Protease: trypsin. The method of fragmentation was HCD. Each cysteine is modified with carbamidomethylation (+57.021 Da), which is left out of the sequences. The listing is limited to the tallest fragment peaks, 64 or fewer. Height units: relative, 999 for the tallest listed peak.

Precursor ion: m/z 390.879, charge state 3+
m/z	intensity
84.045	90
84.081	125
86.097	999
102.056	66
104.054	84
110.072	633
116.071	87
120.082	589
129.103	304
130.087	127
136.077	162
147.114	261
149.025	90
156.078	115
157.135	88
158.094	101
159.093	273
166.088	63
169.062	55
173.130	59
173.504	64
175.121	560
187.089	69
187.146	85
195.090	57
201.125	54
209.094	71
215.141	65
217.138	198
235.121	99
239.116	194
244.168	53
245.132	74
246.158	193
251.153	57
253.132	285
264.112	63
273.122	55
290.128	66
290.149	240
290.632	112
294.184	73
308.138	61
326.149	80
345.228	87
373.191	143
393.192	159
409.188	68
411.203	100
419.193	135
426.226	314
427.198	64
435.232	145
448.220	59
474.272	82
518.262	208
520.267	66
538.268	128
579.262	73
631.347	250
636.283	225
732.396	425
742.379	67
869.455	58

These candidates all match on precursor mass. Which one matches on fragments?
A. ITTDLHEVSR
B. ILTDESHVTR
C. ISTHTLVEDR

C; ISTHTLVEDR. For the b and y ions, the match counts are 2 for A, 1 for B and 9 for C.

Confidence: 99%
What each peak is: E-H2O immonium 84.045; L/I immonium 86.097; E immonium 102.056; H immonium 110.072; y1-NH3+ 158.094; a2+ 173.130; y1+ 175.121; int TL-CO 187.146; b2+ 201.125; int TL 215.141; int TH 239.116; y2-NH3+ 273.122; y2+ 290.149; int STH-H2O 308.138; int STH 326.149; y3+ 419.193; y7-H2O++ 426.226; int STHT 427.198; y7++ 435.232; y4+ 518.262; y9-H2O++ 520.267; y5+ 631.347; y6+ 732.396; y7+ 869.455